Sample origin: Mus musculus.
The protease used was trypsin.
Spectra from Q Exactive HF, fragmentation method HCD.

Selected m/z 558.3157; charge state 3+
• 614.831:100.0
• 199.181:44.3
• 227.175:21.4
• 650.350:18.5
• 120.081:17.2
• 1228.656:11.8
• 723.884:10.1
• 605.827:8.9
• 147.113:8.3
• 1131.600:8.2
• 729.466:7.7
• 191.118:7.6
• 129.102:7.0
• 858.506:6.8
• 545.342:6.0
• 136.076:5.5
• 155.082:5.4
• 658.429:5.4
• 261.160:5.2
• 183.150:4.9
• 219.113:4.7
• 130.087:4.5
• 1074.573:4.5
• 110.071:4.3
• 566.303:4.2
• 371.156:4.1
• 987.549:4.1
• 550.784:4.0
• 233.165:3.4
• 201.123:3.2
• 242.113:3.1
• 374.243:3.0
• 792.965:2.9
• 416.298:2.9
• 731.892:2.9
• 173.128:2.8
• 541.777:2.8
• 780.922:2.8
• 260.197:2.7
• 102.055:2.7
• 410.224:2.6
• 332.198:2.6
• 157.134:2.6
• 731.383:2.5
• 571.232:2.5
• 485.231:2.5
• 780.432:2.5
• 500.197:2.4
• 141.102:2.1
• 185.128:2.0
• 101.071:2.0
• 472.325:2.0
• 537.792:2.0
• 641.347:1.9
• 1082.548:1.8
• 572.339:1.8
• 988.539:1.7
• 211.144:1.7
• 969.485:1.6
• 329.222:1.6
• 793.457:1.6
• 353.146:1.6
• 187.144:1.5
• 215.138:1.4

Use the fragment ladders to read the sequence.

The precursor ion at m/z 558.3157 carries charge 3+, so its neutral mass is 1671.925 Da.

y-ion series, C-terminus onward, starting at 19.018 (water plus a proton):
y1 147.113: +128.095 = K
y2 260.197: +113.084 = L/I
y3 416.298: +156.101 = R
y4 545.342: +129.044 = E
y5 658.429: +113.087 = L/I
y6 729.466: +71.037 = A
y7 858.506: +129.040 = E
y8 987.549: +129.043 = E
y9 1074.573: +87.024 = S
y10 1131.600: +57.027 = G
y11 1228.656: +97.056 = P
Between the last y ion and the whole peptide (MH+): 444.28 = a stretch that the mass alone does not identify

b series, read from the N-terminus, starting from a proton (1.007):
b2 227.175: +226.168 = a gap consistent with L/I + L/I
b3 374.243: +147.068 = F

Joining the ladders at b 374.243 and y 1228.656: 71.04 = A

Partial sequence: <226.168>FAPGSEEALERLK. I and L are not distinguished.

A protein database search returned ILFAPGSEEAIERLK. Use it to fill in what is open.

226.168 = IL (calculated 226.168)
Its calculated mass is 1671.920 Da, and the precursor gives 1671.925.

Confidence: 99%
Peak labels: 147.113 y1, 260.197 y2, 416.298 y3, 545.342 y4, 658.429 y5, 729.466 y6, 858.506 y7, 987.549 y8, 1074.573 y9, 537.792 y9^2+, 1131.600 y10, 566.303 y10^2+, 1228.656 y11, 614.831 y11^2+, 650.350 y12^2+, 723.884 y13^2+, 780.432 y14^2+, 227.175 b2, 374.243 b3, 129.102 y1-H2O, 130.087 y1-NH3, 605.827 y11-H2O^2+, 641.347 y12-H2O^2+, 199.181 a2, 155.082 int PG, 157.134 int AI-CO, 185.128 int AI, 191.118 int FA-CO, 219.113 int FA, 233.165 int LF-CO, 242.113 int PGS, 261.160 int LF, 332.198 int LFA, 371.156 int PGSE, 500.197 int PGSEE, 102.055 E immonium, 120.081 F immonium